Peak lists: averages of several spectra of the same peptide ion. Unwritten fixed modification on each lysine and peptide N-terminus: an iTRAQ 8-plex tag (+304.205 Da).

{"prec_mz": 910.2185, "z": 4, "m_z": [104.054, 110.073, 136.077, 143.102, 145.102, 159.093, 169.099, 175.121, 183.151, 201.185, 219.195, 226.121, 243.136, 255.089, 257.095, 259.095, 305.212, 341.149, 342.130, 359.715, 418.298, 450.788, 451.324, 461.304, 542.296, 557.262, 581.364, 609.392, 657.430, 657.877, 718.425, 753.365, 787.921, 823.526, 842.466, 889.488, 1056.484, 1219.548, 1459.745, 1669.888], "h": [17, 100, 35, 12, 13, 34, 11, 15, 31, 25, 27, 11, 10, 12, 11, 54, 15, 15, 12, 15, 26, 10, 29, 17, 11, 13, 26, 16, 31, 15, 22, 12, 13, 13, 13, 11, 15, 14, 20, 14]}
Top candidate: LYHPISGIEMEWHAPIPQDMVELIEVMR
Est. probability: 90%
Modified residues: only the fixed ones
Theoretical neutral mass: 3636.8450 Da
Intensity explained: 52%
Protein match: Ribosomal large subunit pseudouridine synthase D (rluD, P33643)
Organism: Escherichia coli
Residues the ladder does not order: P4-E9, M10-E11, W12-A14, P15-I16, P17-V21, E22-M27
Marked peaks: 110.07 (imm(H)), 136.08 (imm(Y)), 159.09 (imm(W)), 581.36 (b2), 418.30 (b1), 718.43 (b3), 1459.75 (y12), 104.05 (imm(M)), 175.12 (y1), 341.15 (PQD internal), 305.21 (cleaved tag), 657.88 (b9++), 359.72 (b3++), 1669.89 (y14), 787.92 (b11++), 226.12 (PQ internal), 889.49 (y7), 169.10 (AP internal), 243.14 (IE internal)

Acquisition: Sample organism: Escherichia coli. The fragmentation method was HCD.